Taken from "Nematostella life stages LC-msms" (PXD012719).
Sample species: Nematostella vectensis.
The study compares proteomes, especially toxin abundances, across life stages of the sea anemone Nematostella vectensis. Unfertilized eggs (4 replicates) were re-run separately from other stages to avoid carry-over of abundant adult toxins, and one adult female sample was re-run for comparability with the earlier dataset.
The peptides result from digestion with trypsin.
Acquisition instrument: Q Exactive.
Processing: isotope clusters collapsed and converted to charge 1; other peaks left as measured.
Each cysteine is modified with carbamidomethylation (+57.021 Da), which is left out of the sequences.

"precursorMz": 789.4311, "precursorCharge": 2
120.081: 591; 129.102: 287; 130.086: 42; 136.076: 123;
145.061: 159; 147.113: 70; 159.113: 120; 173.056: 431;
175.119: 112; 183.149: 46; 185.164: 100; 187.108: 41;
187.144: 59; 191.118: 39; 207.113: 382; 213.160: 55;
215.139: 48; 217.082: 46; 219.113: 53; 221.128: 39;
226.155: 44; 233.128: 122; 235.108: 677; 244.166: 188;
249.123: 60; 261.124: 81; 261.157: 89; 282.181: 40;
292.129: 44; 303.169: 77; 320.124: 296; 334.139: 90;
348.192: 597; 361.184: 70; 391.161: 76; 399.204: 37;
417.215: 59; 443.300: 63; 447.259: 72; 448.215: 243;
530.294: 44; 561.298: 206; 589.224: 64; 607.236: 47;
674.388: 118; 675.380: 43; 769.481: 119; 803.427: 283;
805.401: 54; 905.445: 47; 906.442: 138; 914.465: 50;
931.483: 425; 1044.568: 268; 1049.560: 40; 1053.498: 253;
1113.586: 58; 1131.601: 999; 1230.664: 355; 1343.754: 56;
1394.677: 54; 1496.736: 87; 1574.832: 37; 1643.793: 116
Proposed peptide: SFLVSLQEIISGER (prob. 0.99)
Chemical formula: C70H116N18O23
Calculated monoisotopic mass: 1576.8461 Da
Precursor error: +1.0 ppm
Explained intensity: 62%
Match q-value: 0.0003
Protein match: Zinc finger ZPR1-type domain-containing protein (NEMVEDRAFT_v1g186301, A7S6J5)
Protein's organism: Nematostella vectensis
Observed mass: 1576.848 Da
Order taken from the database: S1-F2, G12-E13
Peak labels: y1 at 175.12, y3 at 361.18, y4 at 448.22, y5 at 561.30, y6 at 674.39, y7 at 803.43, y8 at 931.48, y9 at 1044.57, y10 at 1131.60, y11 at 1230.66, y12 at 1343.75, b2 at 235.11, b3 at 348.19, b4 at 447.26, y8-NH3 at 914.47, y10-H2O at 1113.59, a2 at 207.11, int(SG) at 145.06, int(VS-CO) at 159.11, int(LV-CO) at 185.16, int(VS) at 187.11, int(LV) at 213.16, int(FL) at 261.16, F immonium at 120.08